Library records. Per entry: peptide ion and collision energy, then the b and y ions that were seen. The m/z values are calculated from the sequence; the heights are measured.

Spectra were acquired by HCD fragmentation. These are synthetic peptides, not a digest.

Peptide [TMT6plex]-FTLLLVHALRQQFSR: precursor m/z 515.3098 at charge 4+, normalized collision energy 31
175.119	3	y1
377.239	2	b1
381.544	57	y9³⁺
409.219	2	y3
411.222	1	y6²⁺
414.567	16	y10³⁺
452.262	9	y11³⁺
465.301	1	b10³⁺
467.764	13	y7²⁺
478.286	12	b2
489.956	4	y12³⁺
503.283	54	y8²⁺
527.337	5	b7²⁺
571.812	100	y9²⁺
591.370	32	b3
621.347	43	y10²⁺
665.337	1	y5
677.889	23	y11²⁺
704.454	29	b4
734.431	5	y12²⁺
817.539	16	b5
916.607	5	b6

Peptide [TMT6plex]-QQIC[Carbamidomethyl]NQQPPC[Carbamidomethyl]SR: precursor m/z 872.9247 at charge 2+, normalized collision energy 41
175.119	51	y1
262.151	12	y2
358.229	85	b1
422.182	4	y3
486.287	100	b2
519.234	21	y4
599.371	47	b3
616.287	100	y5
744.346	12	y6
759.402	31	b4
873.445	79	b5
986.447	12	y8
1001.504	34	b6
1129.562	18	b7
1146.478	25	y9
1259.562	15	y10
1387.620	15	y11

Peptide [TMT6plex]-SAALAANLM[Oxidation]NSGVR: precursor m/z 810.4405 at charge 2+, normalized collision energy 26
175.119	48	y1
317.202	47	b1
331.209	8	y3
388.239	53	b2
418.241	10	y4
459.276	83	b3
532.284	13	y5
572.361	100	b4
643.398	76	b5
679.319	12	y6
714.435	49	b6
792.403	14	y7
828.478	35	b7
906.446	23	y8
941.562	32	b8
977.483	40	y9
1048.520	59	y10
1088.597	9	b9
1161.604	42	y11
1202.640	10	b10
1232.642	22	y12
1289.672	5	b11
1303.679	23	y13
1445.762	18	b13

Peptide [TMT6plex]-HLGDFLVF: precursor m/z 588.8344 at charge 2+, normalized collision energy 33
166.086	11	y1
265.155	15	y2
326.684	35	b4²⁺
367.229	6	b1
400.219	100	b5²⁺
456.761	24	b6²⁺
480.313	4	b2
506.295	1	b7²⁺
537.335	2	b3
652.362	25	b4
799.430	43	b5
912.514	30	b6
1011.582	3	b7

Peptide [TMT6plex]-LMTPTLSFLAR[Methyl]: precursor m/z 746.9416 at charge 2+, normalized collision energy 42
189.135	100	y1
343.254	96	b1
373.256	6	y3
474.295	51	b2
575.342	43	b3
720.440	7	y6
773.443	27	b5
886.527	9	b6
918.541	32	y8
973.559	26	b7
1019.588	13	y9
1120.627	8	b8
1150.629	26	y10

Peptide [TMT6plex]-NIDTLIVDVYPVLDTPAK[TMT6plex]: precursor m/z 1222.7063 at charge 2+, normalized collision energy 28
344.213	6	b1
376.276	26	y1
457.297	19	b2
544.366	51	y3
572.324	46	b3
645.413	100	y4
673.372	8	b4
760.440	22	y5
786.456	42	b5
873.524	20	y6
899.540	60	b6
998.608	54	b7
1069.646	93	y8
1113.635	47	b8
1212.704	61	b9
1232.709	58	y9
1331.777	34	y10
1375.767	61	b10
1446.804	25	y11
1545.873	23	y12
1799.999	14	b14

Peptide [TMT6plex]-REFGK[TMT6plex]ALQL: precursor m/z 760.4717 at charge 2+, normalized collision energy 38
260.160	4	y2
386.271	36	b1
515.314	12	b2
538.834	28	b5²⁺
574.353	52	b6²⁺
630.895	80	b7²⁺
662.382	4	b3
694.924	100	b8²⁺
719.404	8	b4
801.540	4	y5
858.561	10	y6
1005.629	13	y7
1076.662	3	b5
1134.672	16	y8
1147.699	4	b6
1260.783	4	b7

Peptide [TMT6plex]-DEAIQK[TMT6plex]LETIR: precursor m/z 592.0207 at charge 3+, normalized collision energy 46
175.119	100	y1
288.203	12	y2
345.197	44	b1
389.251	29	y3
474.240	59	b2
518.293	12	y4
545.277	87	b3
558.851	11	y7²⁺
572.342	38	b6²⁺
615.393	8	y8²⁺
628.884	13	b7²⁺
631.377	15	y5
650.911	3	y9²⁺
658.361	38	b4
693.406	15	b8²⁺
715.432	6	y10²⁺
743.930	2	b9²⁺
786.419	25	b5
800.472	5	b10²⁺
1116.694	4	y7
1143.677	5	b6
1300.815	1	y9

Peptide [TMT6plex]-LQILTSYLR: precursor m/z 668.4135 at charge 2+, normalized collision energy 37
175.119	100	y1
288.203	8	y2
343.254	62	b1
451.266	6	y3
471.313	64	b2
538.298	9	y4
584.397	58	b3
639.346	19	y5
697.481	43	b4
752.430	31	y6
798.529	27	b5
865.514	30	y7
885.561	36	b6
993.573	62	y8
1048.624	20	b7
1161.708	18	b8

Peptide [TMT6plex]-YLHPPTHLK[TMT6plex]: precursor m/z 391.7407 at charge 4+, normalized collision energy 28
245.184	4	y2²⁺
307.862	36	y6³⁺
313.713	16	y3²⁺
322.192	14	b3²⁺
353.548	1	y7³⁺
359.201	3	b7³⁺
364.237	7	y4²⁺
370.718	2	b4²⁺
376.276	45	y1
391.243	2	y8³⁺
393.234	24	b1
412.763	34	y5²⁺
461.290	100	y6²⁺
469.768	9	b6²⁺
489.360	25	y2
506.318	69	b2
538.298	9	b7²⁺
626.419	4	y3
643.377	22	b3
727.466	3	y4
824.519	2	y5

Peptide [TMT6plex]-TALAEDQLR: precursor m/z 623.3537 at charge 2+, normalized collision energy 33
175.119	44	y1
288.203	5	y2
331.218	21	b1
402.255	24	b2
416.262	100	y3
515.339	33	b3
531.289	22	y4
586.376	31	b4
660.331	6	y5
715.419	38	b5
731.368	15	y6
830.446	85	b6
844.452	16	y7
915.489	30	y8
958.504	37	b7
1071.588	15	b8

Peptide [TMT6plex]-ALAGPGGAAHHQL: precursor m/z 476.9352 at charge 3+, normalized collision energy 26
132.102	1	y1
260.160	4	y2
267.643	2	y4²⁺
301.207	2	b1
303.161	5	y5²⁺
338.680	4	y6²⁺
367.191	10	y7²⁺
395.701	1	y8²⁺
397.219	11	y3
414.291	12	b2
444.228	48	y9²⁺
472.738	17	y10²⁺
485.328	25	b3
508.257	2	y11²⁺
516.793	10	b10²⁺
534.278	10	y4
542.350	100	b4
585.323	21	b11²⁺
605.315	11	y5
649.352	7	b12²⁺
676.353	7	y6
696.424	6	b6
733.374	12	y7
753.446	7	b7
790.395	23	y8
824.483	3	b8
887.448	2	y9
895.520	3	b9

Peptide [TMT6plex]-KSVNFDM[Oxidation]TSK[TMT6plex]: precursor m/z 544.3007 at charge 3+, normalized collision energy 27
329.708	14	b4²⁺
356.199	23	y4²⁺
376.276	50	y1
403.242	15	b5²⁺
413.713	9	y5²⁺
445.297	27	b2
460.756	25	b6²⁺
463.308	100	y2
487.247	23	y6²⁺
534.273	15	b7²⁺
564.355	95	y3
584.797	9	b8²⁺
658.409	77	b4
711.391	33	y4
805.477	28	b5
826.418	33	y5
920.504	27	b6